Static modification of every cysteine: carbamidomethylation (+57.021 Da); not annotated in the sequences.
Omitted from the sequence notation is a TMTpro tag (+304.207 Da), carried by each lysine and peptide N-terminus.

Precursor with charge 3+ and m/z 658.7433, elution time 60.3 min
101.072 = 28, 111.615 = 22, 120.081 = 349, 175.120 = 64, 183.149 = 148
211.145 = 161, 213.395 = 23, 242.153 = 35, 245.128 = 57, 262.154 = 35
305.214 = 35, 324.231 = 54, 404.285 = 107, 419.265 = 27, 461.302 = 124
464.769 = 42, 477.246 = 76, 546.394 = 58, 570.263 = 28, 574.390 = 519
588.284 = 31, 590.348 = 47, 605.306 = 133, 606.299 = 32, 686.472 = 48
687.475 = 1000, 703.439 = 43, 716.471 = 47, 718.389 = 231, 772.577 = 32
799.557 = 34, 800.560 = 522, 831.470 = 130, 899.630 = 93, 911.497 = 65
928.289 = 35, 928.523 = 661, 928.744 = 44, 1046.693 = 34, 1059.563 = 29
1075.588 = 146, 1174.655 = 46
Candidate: VGLLLVFPLIQSQSR
Chance of being right: 99%
PTMs: only the fixed ones; Molecular formula: C86[13C]7H157N21[15N]2O23; Calculated monoisotopic mass: 1973.1998 Da; Mass error: +4.2 ppm; Backbone bonds with an ion: 13 of 14; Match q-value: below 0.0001; Order taken from the database: S12-Q13
Peak identities: 175.120 -> y1, 262.154 -> y2, 477.246 -> y4, 605.306 -> y5, 718.389 -> y6, 831.470 -> y7, 928.523 -> y8, 464.769 -> y8++, 1075.588 -> y9, 1174.655 -> y10, 404.285 -> b1, 461.302 -> b2, 574.390 -> b3, 687.475 -> b4, 800.560 -> b5, 899.630 -> b6, 1046.693 -> b7, 245.128 -> y2-NH3, 588.284 -> y5-NH3, 911.497 -> y8-NH3, 546.394 -> a3, 183.149 -> int. PL-CO, 211.145 -> int. PL, 242.153 -> int. IQ, 324.231 -> int. PLI, 101.072 -> immonium Q, 120.081 -> immonium F, 305.214 -> intact tag

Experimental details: This one is from Mus musculus. Recorded for this sample: material: medial prefrontal cortex. Protein digestion was performed with trypsin. Spectrometer: Orbitrap Fusion Lumos.